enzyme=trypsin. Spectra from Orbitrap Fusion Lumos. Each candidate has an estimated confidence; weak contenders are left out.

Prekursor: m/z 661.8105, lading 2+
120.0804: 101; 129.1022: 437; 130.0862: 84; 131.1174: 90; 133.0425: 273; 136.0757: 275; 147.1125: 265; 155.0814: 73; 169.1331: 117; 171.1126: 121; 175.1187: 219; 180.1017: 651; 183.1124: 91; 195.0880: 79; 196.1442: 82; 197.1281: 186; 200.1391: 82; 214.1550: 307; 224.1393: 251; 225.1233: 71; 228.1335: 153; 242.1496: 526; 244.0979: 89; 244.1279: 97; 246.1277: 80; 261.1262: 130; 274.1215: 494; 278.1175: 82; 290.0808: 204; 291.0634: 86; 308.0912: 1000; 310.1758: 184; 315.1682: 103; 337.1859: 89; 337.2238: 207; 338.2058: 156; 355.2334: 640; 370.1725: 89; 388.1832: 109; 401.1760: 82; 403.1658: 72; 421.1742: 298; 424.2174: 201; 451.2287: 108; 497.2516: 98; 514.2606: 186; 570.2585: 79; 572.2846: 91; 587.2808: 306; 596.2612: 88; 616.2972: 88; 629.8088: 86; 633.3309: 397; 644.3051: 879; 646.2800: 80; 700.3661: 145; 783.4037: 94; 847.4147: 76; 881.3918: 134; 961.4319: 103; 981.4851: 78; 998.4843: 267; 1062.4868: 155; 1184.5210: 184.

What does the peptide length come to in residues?
It has 10 residues.

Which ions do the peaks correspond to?
147.1125 y1; 310.1758 y2; 424.2174 y3; 587.2808 y4; 700.3661 y5; 961.4319 y7; 1062.4868 y8; 261.1262 b2; 129.1022 y1-H2O; 130.0862 y1-NH3; 570.2585 y4-NH3; 783.4037 y6-CH4SO; 596.2612 y9-H2O++; 197.1281 b2-CH4SO; 881.3918 b7-H2O; 629.8088 prec-CH4SO++; 136.0757 imm. Y

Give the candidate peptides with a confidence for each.
1. LM[Oxidation]TNM[Oxidation]IYNYK	0.99